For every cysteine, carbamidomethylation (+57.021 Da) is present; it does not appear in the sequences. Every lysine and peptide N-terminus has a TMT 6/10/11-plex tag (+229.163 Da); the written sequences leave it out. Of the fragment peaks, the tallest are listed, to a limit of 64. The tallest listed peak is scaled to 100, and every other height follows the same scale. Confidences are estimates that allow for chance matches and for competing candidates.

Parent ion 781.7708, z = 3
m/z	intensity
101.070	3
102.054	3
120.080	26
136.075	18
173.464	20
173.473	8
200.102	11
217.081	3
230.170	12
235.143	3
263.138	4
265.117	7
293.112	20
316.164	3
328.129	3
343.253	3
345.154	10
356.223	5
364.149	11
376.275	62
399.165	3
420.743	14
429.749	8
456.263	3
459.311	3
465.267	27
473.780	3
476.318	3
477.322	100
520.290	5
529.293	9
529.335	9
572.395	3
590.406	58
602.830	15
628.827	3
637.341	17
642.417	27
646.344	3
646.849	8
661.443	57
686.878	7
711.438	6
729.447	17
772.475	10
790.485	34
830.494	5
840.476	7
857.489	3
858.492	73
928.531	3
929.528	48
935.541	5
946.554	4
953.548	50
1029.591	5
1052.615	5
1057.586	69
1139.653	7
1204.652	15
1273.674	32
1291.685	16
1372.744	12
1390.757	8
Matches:
#1 LWLSEAQFSVYEALTK (high, 99%)
PTMs: only the fixed ones
Elemental formula: C105[13C]8H173N21[15N]2O30
Intensity explained: 82%
Bonds covered: 15 of 15
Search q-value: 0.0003
Protein match: Mitochondrial import inner membrane translocase subunit TIM44 (CTHT_0056450, G0SC98)
Residues: 407-422
Order not shown by the fragments: none
Matched peaks:
101.070: Q immonium
102.054: E immonium
120.080: F immonium
136.075: Y immonium
200.102: int AQ
217.081: int SE
230.170: tag ion
235.143: int VY-28
263.138: int VY
265.117: int YE-28
293.112: int YE
343.253: b1
364.149: int YEA
376.275: y1
459.311: y2-18
477.322: y2
529.335: b2
572.395: y3-18
590.406: y3
642.417: b3
661.443: y4
711.438: b4-18
729.447: b4
772.475: y5-18
790.485: y5
830.494: a5
840.476: b5-18
858.492: b5
929.528: b6
935.541: y6-18
953.548: y6
1029.591: a7
1052.615: y7
1057.586: b7
1139.653: y8
1204.652: b8
1273.674: b9-18
1291.685: b9
1372.744: b10-18
1390.757: b10

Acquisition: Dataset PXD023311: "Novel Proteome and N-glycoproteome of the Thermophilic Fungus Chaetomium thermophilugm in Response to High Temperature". The sample was prepared from Thermochaetoides thermophila. Experimental condition: strain: CGMCC 3.17990; material: mycelium; medium: CCM medium; time: 3 days growth; temperature: 30, 50 and 55 °C mixed in one TMT set; fraction: 18. Proteins were cut into peptides with trypsin. The instrument was Q Exactive Plus, and the fragmentation method was HCD.